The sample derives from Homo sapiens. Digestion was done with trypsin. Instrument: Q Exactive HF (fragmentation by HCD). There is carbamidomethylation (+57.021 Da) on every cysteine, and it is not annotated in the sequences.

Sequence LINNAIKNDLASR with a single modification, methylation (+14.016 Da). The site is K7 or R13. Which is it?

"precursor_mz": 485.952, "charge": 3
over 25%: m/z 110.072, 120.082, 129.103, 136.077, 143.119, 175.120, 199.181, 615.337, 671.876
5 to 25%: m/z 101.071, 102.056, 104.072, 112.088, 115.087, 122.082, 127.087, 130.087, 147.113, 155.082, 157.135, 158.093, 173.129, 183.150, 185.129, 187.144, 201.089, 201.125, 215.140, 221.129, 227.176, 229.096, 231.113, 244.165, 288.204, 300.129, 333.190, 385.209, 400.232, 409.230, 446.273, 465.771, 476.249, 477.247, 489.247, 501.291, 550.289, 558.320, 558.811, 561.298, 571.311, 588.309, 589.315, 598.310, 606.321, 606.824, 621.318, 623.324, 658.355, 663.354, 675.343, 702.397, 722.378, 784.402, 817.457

Compatible with y1 at 175.120, y4 at 446.273 and y6 at 675.343: K7. Not compatible: R13. LINNAIK[Methyl]NDLASR, modified at K7.

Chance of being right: 0.90
Assignments: 175.120 [y1], 333.190 [y3], 446.273 [y4], 561.298 [y5], 675.343 [y6], 817.457 [y7], 409.230 [y7^2], 465.771 [y8^2], 501.291 [y9^2], 558.320 [y10^2], 615.337 [y11^2], 671.876 [y12^2], 227.176 [b2], 158.093 [y1-17], 400.232 [y7-18^2], 606.321 [y11-18^2], 606.824 [y11-17^2], 663.354 [y12-17^2], 199.181 [a2], 157.135 [internal-AI-28], 185.129 [internal-AI], 300.129 [internal-NNA], 112.088 [immonium R-17]